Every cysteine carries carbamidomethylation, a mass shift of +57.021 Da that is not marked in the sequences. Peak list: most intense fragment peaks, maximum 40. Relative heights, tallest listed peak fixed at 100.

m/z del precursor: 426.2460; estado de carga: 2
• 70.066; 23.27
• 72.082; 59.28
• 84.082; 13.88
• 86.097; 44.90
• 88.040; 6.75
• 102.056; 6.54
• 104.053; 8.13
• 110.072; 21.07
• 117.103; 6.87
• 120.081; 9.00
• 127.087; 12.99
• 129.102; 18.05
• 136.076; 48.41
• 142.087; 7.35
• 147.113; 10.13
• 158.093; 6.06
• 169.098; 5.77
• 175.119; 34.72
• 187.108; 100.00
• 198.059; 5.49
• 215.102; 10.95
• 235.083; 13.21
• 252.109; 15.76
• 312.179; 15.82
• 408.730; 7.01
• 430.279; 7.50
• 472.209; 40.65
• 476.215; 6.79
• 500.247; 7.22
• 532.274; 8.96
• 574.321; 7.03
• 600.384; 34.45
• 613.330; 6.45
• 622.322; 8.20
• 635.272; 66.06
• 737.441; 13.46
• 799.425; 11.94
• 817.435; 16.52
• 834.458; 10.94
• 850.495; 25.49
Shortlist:
* NHGIALAR | 98%
Monoisotopic mass: 850.4773 Da
Mass error: +0.1 ppm
Share of listed intensity explained: 24%
Protein match: Phospho-2-dehydro-3-deoxyheptonate aldolase (aroH, A0A7H8UHS4)
Assignments:
| m/z | ion |
|---|---|
| 86.097 | L/I immonium |
| 110.072 | H immonium |
| 158.093 | y1-NH3+ |
| 175.119 | y1+ |
| 235.083 | b2-NH3+ |
| 252.109 | b2+ |
| 430.279 | y4+ |
| 600.384 | y6+ |
| 737.441 | y7+ |

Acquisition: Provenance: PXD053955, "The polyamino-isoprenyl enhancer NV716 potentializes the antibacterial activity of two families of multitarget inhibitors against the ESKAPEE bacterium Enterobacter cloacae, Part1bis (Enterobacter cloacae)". The sample was sourced from Enterobacter cloacae. Recorded for this sample: strain: ATCC 23355; material: cell lysate; extract: streptavidin enrichment of click-labelled proteins. Cleavage enzyme: trypsin. Source instrument: Q Exactive Plus. Note that fragments of known charge are reported as if singly charged.